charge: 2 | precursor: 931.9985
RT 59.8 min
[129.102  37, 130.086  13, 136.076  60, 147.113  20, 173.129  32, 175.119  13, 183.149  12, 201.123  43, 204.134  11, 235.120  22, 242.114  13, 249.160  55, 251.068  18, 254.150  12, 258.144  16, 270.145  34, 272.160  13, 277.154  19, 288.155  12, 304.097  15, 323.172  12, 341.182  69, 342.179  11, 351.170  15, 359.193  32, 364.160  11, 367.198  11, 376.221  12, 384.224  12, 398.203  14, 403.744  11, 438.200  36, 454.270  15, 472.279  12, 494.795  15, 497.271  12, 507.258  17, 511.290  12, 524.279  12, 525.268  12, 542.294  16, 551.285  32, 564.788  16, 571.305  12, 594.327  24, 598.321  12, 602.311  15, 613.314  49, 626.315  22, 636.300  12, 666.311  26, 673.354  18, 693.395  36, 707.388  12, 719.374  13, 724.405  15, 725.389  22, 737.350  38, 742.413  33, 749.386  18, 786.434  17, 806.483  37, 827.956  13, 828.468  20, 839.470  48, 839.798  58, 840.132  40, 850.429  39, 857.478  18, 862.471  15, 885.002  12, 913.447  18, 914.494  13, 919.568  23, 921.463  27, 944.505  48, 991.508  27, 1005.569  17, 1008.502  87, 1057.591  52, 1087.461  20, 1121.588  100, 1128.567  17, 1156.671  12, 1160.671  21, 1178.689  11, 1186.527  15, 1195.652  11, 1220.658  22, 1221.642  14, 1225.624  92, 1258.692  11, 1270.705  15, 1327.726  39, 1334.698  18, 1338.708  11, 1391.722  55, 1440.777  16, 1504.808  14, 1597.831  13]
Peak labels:
y1-H2O	129.102
y1-NH3	130.086
y1	147.113
a2	173.129
b2	201.123
y2	204.134
internal LSA-H2O	254.150
b3-H2O	270.145
internal LSA	272.160
b3	288.155
b4-H2O	341.182
y3	351.170
b4	359.193
internal LGNV	384.224
y4	438.200
b5-H2O	454.270
b5	472.279
b6-H2O	511.290
y5	551.285
y12-NH3^2	602.311
b7-NH3	626.315
y6	666.311
y7-CH4SO	673.354
b8-H2O	724.405
b8-NH3	725.389
y7	737.350
b8	742.413
y8-CH4SO	786.434
y8	850.429
y9-CH4SO	857.478
y9	921.463
y10-CH4SO	944.505
y10	1008.502
y11-CH4SO	1057.591
y11	1121.588
y12	1220.658
y13-CH4SO	1270.705
y14-CH4SO	1327.726
y13	1334.698
y14	1391.722
y15	1504.808
Top candidate: SLSALGNVISALADLSM[+15.9949]GK - near certain
Theoretical neutral mass: 1861.9819 Da | Cleavages seen: 17 of 18 | Neutral mass: 1861.982 Da | Residues whose order the peaks leave open: S1-L2

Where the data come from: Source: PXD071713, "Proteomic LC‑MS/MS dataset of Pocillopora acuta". The biological material was derived from Pocillopora acuta. The sample: material: whole larvae (pool of 10); time: planula larva. Digestion was done with trypsin. MS2 spectra: HCD, acquired on Q Exactive HF.